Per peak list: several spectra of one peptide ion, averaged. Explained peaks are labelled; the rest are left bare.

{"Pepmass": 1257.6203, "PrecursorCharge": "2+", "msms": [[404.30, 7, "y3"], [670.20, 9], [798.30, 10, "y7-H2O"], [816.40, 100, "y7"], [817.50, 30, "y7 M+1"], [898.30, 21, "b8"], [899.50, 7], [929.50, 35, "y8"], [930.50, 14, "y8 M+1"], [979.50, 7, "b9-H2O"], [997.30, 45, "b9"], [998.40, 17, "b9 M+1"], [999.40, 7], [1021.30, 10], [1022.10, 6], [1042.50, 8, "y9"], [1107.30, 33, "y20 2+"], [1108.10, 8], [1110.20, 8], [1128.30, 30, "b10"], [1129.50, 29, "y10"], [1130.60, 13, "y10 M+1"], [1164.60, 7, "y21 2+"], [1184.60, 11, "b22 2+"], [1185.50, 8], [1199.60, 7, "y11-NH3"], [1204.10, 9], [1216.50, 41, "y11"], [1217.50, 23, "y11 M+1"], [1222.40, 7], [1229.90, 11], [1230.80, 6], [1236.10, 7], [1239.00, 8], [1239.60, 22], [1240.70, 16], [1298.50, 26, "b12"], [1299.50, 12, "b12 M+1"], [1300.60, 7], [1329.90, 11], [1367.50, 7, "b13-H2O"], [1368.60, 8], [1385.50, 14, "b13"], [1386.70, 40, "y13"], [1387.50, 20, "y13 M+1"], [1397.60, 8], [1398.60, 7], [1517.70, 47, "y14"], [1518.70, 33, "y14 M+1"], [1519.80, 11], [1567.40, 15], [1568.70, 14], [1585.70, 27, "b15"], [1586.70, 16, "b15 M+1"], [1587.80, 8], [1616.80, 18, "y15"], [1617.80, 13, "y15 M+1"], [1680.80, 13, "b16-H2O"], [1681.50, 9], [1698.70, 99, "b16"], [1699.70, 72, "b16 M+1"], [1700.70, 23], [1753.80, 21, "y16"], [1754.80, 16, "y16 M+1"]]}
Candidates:
#1 VSDGDTWHVMGLSSLLPSLDAWK (0.99)
Molecular formula: C113H172N28O35S; Calculated monoisotopic mass: 2513.2261 Da; Share of listed intensity explained: 78%; Protein match: D-3-phosphoglycerate dehydrogenase (Phgdh, O08651); Residues: 500-522

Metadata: The specimen is from Rattus norvegicus. For these spectra the fragmentation method was CID. Low-resolution MS/MS; allow 0.5 m/z on fragment masses.